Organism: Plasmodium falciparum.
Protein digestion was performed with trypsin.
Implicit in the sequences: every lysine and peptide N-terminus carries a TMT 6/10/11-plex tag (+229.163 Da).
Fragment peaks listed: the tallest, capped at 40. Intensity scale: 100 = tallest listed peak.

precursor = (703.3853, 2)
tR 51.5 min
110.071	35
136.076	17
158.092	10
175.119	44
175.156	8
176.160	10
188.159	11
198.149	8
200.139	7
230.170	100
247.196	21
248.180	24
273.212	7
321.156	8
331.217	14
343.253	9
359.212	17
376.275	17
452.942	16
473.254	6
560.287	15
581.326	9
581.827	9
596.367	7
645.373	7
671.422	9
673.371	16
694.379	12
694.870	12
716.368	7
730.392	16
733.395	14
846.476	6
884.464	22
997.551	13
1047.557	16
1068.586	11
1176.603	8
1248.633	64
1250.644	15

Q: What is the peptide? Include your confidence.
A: ENSIGPGIAYR
Reliability: 99%
Lower-ranked matches: none in contention

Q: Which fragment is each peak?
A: y1 175.119, y7 733.395, y8 846.476, y10 1047.557, b1 359.212, b2 473.254, b3 560.287, b4 673.371, b5 730.392, b7 884.464, b8 997.551, b9 1068.586, y1-NH3 158.092, y2-NH3 321.156, y7-NH3 716.368, a1 331.217, a4 645.373, precursor-H2O++ 694.379, precursor-NH3++ 694.870, immonium Y 136.076, tag ion 230.170

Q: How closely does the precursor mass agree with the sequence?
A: m/z (calc) = 703.3855; error = -0.3 ppm.

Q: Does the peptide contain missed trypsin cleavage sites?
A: None present.

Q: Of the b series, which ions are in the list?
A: b1, b2, b3, b4, b5, b7, b8 and b9.